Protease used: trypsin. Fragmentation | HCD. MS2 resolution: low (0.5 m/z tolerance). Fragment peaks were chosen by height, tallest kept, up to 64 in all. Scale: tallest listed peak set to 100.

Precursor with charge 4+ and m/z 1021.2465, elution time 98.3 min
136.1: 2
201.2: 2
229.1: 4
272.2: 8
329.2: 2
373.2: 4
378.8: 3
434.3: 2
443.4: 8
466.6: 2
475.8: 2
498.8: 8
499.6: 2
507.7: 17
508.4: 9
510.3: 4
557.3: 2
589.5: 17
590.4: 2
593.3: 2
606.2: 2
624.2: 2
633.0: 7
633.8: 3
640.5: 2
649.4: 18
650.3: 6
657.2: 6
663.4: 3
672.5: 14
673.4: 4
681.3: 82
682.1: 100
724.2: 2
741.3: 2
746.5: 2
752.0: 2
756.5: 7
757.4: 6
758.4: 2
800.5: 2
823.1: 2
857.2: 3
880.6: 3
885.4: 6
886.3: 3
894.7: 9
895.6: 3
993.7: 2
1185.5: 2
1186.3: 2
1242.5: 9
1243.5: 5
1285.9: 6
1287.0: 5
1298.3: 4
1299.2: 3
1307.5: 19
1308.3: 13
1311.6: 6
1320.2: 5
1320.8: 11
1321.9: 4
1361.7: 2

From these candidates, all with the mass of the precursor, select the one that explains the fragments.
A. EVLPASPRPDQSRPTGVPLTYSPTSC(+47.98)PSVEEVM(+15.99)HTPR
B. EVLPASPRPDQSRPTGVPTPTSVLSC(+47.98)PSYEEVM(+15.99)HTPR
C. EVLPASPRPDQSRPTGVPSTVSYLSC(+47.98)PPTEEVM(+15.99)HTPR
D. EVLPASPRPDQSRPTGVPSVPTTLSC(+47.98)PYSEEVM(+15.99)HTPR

Chosen: B (EVLPASPRPDQSRPTGVPTPTSVLSC(+47.98)PSYEEVM(+15.99)HTPR). The b and y ions that match come to 14 for A, 24 for B, 14 for C and 21 for D.

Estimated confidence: fairly high, 85%
Fragment matches:
272.2 → y2+
373.2 → y3+
657.2 → y5+
329.2 → y5++
756.5 → y6+
378.8 → y6++
885.4 → y7+
443.4 → y7++
507.7 → y8++
589.5 → y9++
633.0 → y10++
1361.7 → y11+
681.3 → y11++
800.5 → y13++
229.1 → b2+
894.7 → b17++
1242.5 → b24++
1285.9 → b25++
672.5 → y11-H2O++
201.2 → a2+
136.1 → imm Y
886.3 → y7+ isotope